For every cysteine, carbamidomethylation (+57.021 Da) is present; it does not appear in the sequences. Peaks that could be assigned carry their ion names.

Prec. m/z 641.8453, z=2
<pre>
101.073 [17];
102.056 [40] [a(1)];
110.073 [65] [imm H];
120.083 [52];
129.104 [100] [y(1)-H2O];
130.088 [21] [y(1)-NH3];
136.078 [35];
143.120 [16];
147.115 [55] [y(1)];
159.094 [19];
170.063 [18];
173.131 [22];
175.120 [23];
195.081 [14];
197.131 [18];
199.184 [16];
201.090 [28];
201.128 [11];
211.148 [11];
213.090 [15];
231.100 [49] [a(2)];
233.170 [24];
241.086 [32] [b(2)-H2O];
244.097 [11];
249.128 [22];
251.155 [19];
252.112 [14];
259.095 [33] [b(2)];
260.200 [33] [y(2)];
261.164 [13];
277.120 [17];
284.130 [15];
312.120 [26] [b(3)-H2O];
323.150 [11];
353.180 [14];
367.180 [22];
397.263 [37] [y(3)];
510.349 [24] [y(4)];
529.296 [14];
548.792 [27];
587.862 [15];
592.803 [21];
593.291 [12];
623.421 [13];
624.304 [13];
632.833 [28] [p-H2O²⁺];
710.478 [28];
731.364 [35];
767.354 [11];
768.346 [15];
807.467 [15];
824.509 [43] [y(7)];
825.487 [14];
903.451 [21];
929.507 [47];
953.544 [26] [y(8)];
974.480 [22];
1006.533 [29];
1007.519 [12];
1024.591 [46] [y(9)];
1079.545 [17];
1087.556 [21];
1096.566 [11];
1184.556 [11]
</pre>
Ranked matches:
- EEAENSLLHLK, 0.99
Calculated mass: 1281.6565 Da
Mass error: +15.2 ppm
Intensity explained: 42%
Protein match: Serum paraoxonase/arylesterase 2 (PON2, Q15165)
Species: Homo sapiens
Cleavage: one end was not made by the enzyme

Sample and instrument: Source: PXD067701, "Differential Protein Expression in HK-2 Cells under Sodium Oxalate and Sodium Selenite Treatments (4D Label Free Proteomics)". The biological material was derived from Homo sapiens. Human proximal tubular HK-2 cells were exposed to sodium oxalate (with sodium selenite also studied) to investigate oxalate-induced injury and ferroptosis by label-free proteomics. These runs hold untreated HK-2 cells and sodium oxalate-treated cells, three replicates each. Conditions of this sample: strain: HK-2; material: cells; treatment: sodium oxalate. Enzyme: trypsin. Tandem mass spectra were obtained on Q Exactive by means of HCD fragmentation.